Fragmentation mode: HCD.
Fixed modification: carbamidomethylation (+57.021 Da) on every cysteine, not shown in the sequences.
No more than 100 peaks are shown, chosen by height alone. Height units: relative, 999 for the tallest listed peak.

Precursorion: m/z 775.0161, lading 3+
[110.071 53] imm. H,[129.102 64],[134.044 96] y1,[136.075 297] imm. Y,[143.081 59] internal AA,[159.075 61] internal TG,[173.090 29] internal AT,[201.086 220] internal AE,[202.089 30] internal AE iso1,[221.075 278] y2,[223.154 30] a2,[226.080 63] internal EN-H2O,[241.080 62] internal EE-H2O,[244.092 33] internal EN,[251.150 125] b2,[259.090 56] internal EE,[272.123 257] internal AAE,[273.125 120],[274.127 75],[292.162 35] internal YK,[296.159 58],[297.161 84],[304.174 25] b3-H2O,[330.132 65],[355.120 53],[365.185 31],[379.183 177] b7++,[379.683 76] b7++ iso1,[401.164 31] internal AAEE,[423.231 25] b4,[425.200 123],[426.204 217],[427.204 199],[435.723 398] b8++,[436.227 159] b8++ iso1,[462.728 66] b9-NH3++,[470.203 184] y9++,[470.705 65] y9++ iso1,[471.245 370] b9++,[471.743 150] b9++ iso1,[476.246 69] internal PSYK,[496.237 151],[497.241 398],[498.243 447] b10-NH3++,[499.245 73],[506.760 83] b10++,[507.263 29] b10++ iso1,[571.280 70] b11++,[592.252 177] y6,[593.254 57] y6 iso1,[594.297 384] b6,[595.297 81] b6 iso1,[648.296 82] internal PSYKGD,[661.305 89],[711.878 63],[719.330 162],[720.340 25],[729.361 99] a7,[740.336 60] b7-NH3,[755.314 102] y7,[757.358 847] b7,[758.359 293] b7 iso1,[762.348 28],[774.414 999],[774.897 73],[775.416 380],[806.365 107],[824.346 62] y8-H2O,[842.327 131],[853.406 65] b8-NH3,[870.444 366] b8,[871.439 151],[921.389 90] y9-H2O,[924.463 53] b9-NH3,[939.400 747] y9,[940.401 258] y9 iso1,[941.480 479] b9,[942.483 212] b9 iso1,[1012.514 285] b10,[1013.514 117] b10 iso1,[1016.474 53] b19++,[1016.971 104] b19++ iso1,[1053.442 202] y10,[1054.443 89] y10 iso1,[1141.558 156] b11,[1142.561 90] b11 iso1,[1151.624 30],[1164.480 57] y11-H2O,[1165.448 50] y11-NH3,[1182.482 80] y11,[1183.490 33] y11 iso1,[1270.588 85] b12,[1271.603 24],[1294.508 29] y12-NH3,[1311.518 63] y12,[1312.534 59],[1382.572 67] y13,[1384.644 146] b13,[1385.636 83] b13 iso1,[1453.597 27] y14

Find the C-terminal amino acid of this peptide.
D = aspartate.

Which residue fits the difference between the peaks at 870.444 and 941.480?
Here the gap is 71.036, a match for alanine (A) with its residue mass of 71.037.

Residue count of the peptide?
22 residues long.

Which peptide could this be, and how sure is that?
{"HLATGNYLAAEENPSYKGDASD": 0.99}

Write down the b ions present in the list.
b2, b4, b6, b7, b8, b9, b10, b11, b12, b13 and b19.

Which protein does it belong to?
Inositol 1,4,5-trisphosphate-gated calcium channel ITPR3 (ITPR3, Q14573), residues 308 to 329.

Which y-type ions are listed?
y1, y2, y6, y7, y9, y10, y11, y12, y13 and y14.